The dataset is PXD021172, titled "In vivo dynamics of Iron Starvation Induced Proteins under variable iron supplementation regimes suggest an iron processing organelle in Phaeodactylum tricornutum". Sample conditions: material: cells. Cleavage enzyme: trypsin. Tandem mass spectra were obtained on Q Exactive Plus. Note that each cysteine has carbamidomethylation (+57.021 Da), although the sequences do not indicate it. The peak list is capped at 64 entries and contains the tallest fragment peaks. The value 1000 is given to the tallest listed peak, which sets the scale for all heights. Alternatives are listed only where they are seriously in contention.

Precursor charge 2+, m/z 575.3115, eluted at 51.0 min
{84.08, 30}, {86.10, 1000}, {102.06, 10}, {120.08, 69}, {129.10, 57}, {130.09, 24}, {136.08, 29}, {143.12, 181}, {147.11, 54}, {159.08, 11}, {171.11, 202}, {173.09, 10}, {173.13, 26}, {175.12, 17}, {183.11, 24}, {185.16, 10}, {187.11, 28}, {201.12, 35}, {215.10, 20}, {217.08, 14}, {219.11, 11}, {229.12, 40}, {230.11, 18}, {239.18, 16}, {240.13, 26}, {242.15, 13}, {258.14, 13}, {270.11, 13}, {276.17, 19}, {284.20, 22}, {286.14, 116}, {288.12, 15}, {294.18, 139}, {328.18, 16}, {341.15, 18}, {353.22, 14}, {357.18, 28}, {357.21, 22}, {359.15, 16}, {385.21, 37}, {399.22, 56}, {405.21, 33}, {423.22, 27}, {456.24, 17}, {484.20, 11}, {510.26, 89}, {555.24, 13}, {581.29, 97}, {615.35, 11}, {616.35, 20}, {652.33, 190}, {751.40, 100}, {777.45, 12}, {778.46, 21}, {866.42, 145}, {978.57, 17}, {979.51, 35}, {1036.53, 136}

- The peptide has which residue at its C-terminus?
  K, lysine.

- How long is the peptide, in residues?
  Number of residues: 11.

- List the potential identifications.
  1. IGLDVAASEFK (confidence 99%)

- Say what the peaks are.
  m/z 147.11: y1+
m/z 294.18: y2+
m/z 423.22: y3+
m/z 510.26: y4+
m/z 581.29: y5+
m/z 652.33: y6+
m/z 751.40: y7+
m/z 866.42: y8+
m/z 979.51: y9+
m/z 1036.53: y10+
m/z 171.11: b2+
m/z 284.20: b3+
m/z 399.22: b4+
m/z 129.10: y1-H2O+
m/z 130.09: y1-NH3+
m/z 276.17: y2-H2O+
m/z 405.21: y3-H2O+
m/z 143.12: a2+
m/z 159.08: internal-AS
m/z 187.11: internal-DV-CO
m/z 201.12: internal-LD-CO
m/z 215.10: internal-DV
m/z 217.08: internal-SE
m/z 229.12: internal-LD
m/z 230.11: internal-AAS
m/z 242.15: internal-VAA
m/z 270.11: internal-ASE-H2O
m/z 286.14: internal-GLD
m/z 288.12: internal-ASE
m/z 328.18: internal-LDV
m/z 357.18: internal-DVAA
m/z 359.15: internal-AASE
m/z 385.21: internal-GLDV
m/z 84.08: immonium K-NH3
m/z 86.10: immonium L/I
m/z 102.06: immonium E
m/z 120.08: immonium F

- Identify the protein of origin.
  phosphopyruvate hydratase (Q5WQL9), residues 226 to 236.

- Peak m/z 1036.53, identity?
  m/z 1036.53 is identified as y10+, representing the last 10 residues (GLDVAASEFK), charge 1+.

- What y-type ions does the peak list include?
  y1, y2, y3, y4, y5, y6, y7, y8, y9 and y10.

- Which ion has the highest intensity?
  m/z 86.10 is assigned as immonium L/I, that is, the immonium ion of leucine or isoleucine.